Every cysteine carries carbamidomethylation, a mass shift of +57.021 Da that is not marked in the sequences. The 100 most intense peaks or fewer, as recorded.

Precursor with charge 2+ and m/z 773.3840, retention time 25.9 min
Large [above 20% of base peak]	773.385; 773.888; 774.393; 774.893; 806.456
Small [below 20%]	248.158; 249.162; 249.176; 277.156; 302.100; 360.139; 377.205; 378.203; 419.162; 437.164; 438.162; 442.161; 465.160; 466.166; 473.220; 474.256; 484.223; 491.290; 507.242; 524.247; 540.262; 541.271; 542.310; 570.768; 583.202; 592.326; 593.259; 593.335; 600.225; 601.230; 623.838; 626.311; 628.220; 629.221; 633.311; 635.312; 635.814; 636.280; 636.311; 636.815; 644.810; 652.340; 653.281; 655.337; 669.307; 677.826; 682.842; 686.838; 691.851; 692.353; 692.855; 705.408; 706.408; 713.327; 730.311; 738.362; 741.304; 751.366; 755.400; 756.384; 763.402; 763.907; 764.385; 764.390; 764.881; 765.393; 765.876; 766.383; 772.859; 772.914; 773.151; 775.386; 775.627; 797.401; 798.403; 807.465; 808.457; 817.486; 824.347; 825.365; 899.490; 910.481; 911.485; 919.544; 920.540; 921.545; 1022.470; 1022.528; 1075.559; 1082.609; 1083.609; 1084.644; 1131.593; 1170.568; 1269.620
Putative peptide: YITEELKEYETK (0.99)
Modifications: none
Precursor error: -4.9 ppm
Bond coverage: 10 of 11
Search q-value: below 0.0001
Order taken from the database: T11-K12
Peaks accounted for: 248.16 -> y2, 249.16 -> a2, 277.16 -> b2, 360.14 -> int TEE, 377.21 -> y3, 378.20 -> b3, 473.22 -> int ITEE, 507.24 -> b4, 540.26 -> y4, 626.31 -> y10-H2O^2, 635.31 -> y10^2, 635.81 -> y10^2 iso1, 636.28 -> b5, 636.31 -> y10^2 iso2, 636.82 -> y10^2 iso3, 669.31 -> y5, 682.84 -> y11-H2O^2, 691.85 -> y11^2, 692.35 -> y11^2 iso1, 692.86 -> y11^2 iso2, 764.39 -> precursor-H2O^2, 764.88 -> precursor-H2O^2 iso1, 773.39 -> precursor^2, 773.89 -> precursor^2 iso1, 774.39 -> precursor^2 iso2, 774.89 -> precursor^2 iso3, 797.40 -> y6, 798.40 -> y6 iso1, 910.48 -> y7, 911.49 -> y7 iso1, 1269.62 -> y10
Another precursor seems to contribute: ADDYYITITESKK, charge 2, m/z 773.88; its peaks: 302.10 -> b3, 465.16 -> b4, 592.33 -> y5, 628.22 -> b5, 705.41 -> y6, 741.30 -> b6, 806.46 -> y7, 919.54 -> y8, 1082.61 -> y9

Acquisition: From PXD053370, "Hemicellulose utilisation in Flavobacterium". Sample organism: Flavobacterium sp. F52. Sample conditions: strain: DSM2064 (UW101); material: whole cells; medium: minimal A medium with glucose. Proteins were subjected to digestion with trypsin. The mass spectrometer used for acquisition was Orbitrap Fusion.